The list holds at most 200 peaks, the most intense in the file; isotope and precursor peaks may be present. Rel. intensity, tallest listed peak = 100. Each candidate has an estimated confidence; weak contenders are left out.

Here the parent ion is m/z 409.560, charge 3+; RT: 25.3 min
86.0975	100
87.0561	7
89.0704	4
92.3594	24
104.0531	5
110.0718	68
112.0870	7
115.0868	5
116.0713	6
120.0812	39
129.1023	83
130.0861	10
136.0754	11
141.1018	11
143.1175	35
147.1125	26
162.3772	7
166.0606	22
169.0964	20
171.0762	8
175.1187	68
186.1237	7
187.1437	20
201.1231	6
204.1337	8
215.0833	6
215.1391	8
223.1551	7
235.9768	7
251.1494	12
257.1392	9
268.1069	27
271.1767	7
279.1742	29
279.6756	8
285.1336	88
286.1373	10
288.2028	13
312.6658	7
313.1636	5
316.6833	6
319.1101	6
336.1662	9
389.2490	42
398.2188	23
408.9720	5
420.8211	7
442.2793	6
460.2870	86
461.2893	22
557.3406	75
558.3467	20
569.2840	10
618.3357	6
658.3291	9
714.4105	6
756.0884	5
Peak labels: y1+ +R (175.1187); y2+ +L (288.2028); y3+ +T (389.2490); y4+ +A (460.2870); y5+ +P (557.3406); y5++ (279.1742); b2+ +FH (285.1336); b3+ +L (398.2188); b5+ +GN (569.2840); y2-NH3+ (271.1767); y3-H2O++ (186.1237); y4-H2O+ (442.2793); a2+ (257.1392); internal PA-CO (141.1018); internal PA (169.0964); internal TL-CO (187.1437); internal TL (215.1391); internal HL-CO (223.1551); internal HL (251.1494); imm L/I (86.0975); imm N (87.0561); imm H (110.0718); imm R-NH3 (112.0870); imm F (120.0812); y5++ iso1 (279.6756); b2+ iso1 (286.1373); y4+ iso1 (461.2893); y5+ iso1 (558.3467)
Ranking:
* FHLGNTPATLR - 99%
Modifications: none; Calculated monoisotopic mass: 1225.6568 Da; Matched intensity: 69%; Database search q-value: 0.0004; Protein: Tripeptidyl-peptidase 1 (TPP1, B5X2E6); Protein positions: 193-203; Organism: Salmo salar; Precursor neutral mass: 1225.658 Da

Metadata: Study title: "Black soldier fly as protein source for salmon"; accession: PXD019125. Biological source: Salmo salar. Experimental condition: material: skin mucus; time: 7 weeks of feeding. Proteins were digested with trypsin. MS instrument: Q Exactive | fragmentation: HCD.